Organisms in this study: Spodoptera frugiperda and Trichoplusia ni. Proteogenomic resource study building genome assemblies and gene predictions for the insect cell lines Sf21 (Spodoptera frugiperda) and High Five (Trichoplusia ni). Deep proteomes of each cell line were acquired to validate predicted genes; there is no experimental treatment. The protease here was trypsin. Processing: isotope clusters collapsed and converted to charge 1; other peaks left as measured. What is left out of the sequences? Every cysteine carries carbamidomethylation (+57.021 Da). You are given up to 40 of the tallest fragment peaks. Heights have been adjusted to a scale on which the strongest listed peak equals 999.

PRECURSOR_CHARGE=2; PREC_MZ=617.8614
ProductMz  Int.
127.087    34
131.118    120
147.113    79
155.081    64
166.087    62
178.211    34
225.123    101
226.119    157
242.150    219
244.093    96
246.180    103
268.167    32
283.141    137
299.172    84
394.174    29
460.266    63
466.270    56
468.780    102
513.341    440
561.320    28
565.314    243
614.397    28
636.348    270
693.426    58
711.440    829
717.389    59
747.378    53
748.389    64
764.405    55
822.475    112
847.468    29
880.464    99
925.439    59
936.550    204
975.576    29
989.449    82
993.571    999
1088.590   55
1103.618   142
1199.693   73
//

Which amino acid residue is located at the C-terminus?
K = lysine.

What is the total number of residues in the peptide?
12 amino acid residues.

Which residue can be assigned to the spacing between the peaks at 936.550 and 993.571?
Taking the difference yields 57.021, in agreement with glycine (G), residue mass 57.021.

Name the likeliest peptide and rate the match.
IQGPQPTPGIVK (confident, 99%)

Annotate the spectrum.
y_10 = 993.57, y_7 = 711.44, y_5 = 513.34, b_2 = 242.15, y_9 = 936.55, internal PQ = 226.12, y_11-H2O = 1103.62, internal QGP = 283.14, y_8-NH3 = 822.48, y_2 = 246.18, y_9(2+) = 468.78, b_2-NH3 = 225.12, b_3 = 299.17, y_1 = 147.11, internal GP = 155.08, y_9-NH3(2+) = 460.27, y_7-H2O = 693.43, internal PTPGI = 466.27, internal GP-CO = 127.09, internal PGI = 268.17, y_11(2+) = 561.32